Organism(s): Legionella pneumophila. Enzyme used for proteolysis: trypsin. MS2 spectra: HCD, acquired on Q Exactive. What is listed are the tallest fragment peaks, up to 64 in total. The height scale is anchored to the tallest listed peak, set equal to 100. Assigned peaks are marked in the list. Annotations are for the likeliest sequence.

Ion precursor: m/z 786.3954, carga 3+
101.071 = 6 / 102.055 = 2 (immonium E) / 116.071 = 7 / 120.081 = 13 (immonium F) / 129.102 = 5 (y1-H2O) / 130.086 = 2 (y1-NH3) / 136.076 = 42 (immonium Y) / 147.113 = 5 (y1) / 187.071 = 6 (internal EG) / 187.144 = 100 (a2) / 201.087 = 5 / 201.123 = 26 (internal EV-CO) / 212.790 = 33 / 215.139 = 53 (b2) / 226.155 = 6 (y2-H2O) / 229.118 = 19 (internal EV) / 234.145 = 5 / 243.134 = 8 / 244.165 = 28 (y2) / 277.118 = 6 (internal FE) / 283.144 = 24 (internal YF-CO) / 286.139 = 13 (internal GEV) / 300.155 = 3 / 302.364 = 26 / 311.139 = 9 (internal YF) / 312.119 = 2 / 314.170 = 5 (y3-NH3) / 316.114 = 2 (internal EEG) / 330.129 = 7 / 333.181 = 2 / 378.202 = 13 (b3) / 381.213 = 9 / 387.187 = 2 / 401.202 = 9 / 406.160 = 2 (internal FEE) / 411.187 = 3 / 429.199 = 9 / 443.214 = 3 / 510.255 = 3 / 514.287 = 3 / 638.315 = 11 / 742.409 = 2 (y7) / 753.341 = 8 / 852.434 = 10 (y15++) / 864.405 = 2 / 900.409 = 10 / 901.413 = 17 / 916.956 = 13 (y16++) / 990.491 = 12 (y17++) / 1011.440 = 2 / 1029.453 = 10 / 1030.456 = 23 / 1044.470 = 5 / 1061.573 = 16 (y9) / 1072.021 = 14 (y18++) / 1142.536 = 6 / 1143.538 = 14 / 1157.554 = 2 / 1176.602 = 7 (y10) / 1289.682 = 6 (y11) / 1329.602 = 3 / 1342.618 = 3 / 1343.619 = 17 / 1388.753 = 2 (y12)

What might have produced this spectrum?
* TLYFEEGEVIDYRPVNTSPK, 99%

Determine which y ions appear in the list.
y1, y2, y7, y9, y10, y11, y12, y15, y16, y17 and y18.